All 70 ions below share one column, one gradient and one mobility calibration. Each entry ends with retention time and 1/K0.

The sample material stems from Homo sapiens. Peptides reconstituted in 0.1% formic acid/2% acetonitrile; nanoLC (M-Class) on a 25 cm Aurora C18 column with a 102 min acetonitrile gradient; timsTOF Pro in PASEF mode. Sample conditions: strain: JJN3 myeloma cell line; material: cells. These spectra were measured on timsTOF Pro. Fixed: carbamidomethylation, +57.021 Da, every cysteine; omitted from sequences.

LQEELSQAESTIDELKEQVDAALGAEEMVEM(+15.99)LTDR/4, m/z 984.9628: 118.2 min, 1/K0 1.165
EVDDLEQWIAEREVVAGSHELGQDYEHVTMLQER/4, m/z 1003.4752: 101.7 min, 1/K0 1.086
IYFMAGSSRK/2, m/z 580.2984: 42.1 min, 1/K0 0.915
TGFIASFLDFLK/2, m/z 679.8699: 115.3 min, 1/K0 0.988
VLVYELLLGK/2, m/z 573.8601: 101.0 min, 1/K0 0.907
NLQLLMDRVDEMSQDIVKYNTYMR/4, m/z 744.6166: 109.2 min, 1/K0 0.938
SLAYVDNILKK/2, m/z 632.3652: 69.4 min, 1/K0 0.958
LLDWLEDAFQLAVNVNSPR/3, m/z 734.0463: 118.8 min, 1/K0 0.969
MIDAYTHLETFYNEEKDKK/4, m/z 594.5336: 74.6 min, 1/K0 0.803
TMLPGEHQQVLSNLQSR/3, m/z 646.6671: 63.6 min, 1/K0 0.836
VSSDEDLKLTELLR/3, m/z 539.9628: 84.1 min, 1/K0 0.783
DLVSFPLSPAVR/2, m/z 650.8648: 94.6 min, 1/K0 0.937
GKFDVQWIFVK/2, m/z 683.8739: 91.5 min, 1/K0 0.963
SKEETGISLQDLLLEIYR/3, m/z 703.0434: 109.0 min, 1/K0 0.888
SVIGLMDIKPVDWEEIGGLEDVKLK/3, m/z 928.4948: 107.4 min, 1/K0 1.156
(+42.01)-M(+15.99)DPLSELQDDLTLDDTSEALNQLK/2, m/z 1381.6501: 114.7 min, 1/K0 1.372
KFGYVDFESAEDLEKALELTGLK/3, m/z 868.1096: 108.3 min, 1/K0 0.985
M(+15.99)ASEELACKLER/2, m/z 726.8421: 33.2 min, 1/K0 0.949
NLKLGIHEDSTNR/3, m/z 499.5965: 38.0 min, 1/K0 0.812
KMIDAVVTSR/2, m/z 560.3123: 42.1 min, 1/K0 0.877
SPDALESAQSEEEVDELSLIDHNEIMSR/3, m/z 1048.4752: 97.3 min, 1/K0 1.023
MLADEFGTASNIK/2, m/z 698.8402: 70.3 min, 1/K0 0.956
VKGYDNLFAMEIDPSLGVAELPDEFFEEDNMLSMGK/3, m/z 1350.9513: 116.7 min, 1/K0 1.204
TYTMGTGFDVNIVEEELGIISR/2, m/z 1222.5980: 113.9 min, 1/K0 1.282
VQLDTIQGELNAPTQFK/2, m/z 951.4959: 87.9 min, 1/K0 1.141
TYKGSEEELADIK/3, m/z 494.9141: 47.6 min, 1/K0 0.765
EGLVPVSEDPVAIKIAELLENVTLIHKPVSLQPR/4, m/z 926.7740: 113.9 min, 1/K0 1.070
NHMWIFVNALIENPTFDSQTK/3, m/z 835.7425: 105.9 min, 1/K0 0.945
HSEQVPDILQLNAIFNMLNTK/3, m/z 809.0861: 112.3 min, 1/K0 0.942
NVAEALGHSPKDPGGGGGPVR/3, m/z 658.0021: 44.4 min, 1/K0 0.882
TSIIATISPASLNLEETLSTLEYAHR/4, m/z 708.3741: 110.0 min, 1/K0 0.979
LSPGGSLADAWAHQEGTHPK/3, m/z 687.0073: 61.0 min, 1/K0 0.931
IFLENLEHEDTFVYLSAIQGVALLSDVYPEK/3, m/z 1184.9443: 118.8 min, 1/K0 1.374
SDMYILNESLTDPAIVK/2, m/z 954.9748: 96.8 min, 1/K0 1.136
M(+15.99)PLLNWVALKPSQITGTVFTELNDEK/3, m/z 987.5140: 109.3 min, 1/K0 1.045
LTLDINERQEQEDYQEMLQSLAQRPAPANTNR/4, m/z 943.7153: 96.7 min, 1/K0 1.007
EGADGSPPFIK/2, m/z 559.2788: 54.0 min, 1/K0 0.834
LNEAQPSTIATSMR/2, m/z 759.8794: 56.9 min, 1/K0 0.995
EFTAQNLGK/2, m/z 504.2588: 43.1 min, 1/K0 0.823
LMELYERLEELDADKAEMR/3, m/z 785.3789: 92.3 min, 1/K0 0.990
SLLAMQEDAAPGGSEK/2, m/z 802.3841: 61.3 min, 1/K0 1.010
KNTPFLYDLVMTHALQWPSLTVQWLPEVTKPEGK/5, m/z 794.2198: 113.1 min, 1/K0 0.991
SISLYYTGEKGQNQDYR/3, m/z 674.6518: 56.9 min, 1/K0 0.916
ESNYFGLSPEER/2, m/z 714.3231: 68.4 min, 1/K0 0.940
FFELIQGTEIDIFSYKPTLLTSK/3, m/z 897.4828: 111.2 min, 1/K0 0.986
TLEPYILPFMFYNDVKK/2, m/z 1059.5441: 107.7 min, 1/K0 1.188
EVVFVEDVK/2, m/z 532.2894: 64.1 min, 1/K0 0.857
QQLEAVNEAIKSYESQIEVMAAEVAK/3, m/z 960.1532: 111.9 min, 1/K0 1.016
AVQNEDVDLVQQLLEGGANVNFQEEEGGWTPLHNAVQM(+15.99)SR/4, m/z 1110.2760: 110.8 min, 1/K0 1.121
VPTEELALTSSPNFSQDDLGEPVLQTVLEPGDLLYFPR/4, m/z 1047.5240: 117.0 min, 1/K0 1.129
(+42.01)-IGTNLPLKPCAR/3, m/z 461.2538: 56.9 min, 1/K0 0.770
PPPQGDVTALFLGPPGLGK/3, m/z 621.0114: 98.9 min, 1/K0 0.884
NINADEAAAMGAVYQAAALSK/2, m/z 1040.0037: 98.1 min, 1/K0 1.186
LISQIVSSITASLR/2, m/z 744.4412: 106.7 min, 1/K0 1.080
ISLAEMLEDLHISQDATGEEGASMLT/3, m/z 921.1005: 114.1 min, 1/K0 0.997
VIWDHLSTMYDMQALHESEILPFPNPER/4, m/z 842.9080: 106.4 min, 1/K0 1.024
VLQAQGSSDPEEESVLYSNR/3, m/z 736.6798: 65.7 min, 1/K0 0.954
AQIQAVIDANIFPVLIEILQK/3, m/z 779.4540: 118.9 min, 1/K0 1.036
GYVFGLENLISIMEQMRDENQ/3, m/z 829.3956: 118.5 min, 1/K0 0.964
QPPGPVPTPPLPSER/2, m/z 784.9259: 69.0 min, 1/K0 0.990
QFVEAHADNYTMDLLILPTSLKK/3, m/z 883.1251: 96.7 min, 1/K0 1.101
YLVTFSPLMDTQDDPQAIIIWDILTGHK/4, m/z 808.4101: 118.2 min, 1/K0 0.990
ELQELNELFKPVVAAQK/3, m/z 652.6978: 92.8 min, 1/K0 0.901
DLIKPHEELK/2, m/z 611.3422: 74.9 min, 1/K0 0.931
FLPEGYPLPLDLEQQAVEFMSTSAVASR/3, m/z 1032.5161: 118.1 min, 1/K0 1.179
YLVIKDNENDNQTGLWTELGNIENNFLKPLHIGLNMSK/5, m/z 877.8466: 114.2 min, 1/K0 1.036
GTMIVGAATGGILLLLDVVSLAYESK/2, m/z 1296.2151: 119.2 min, 1/K0 1.406
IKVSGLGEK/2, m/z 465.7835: 34.5 min, 1/K0 0.803
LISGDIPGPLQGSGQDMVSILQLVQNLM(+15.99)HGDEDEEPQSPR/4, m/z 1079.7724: 115.7 min, 1/K0 1.147
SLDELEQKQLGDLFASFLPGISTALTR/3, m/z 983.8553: 117.2 min, 1/K0 1.039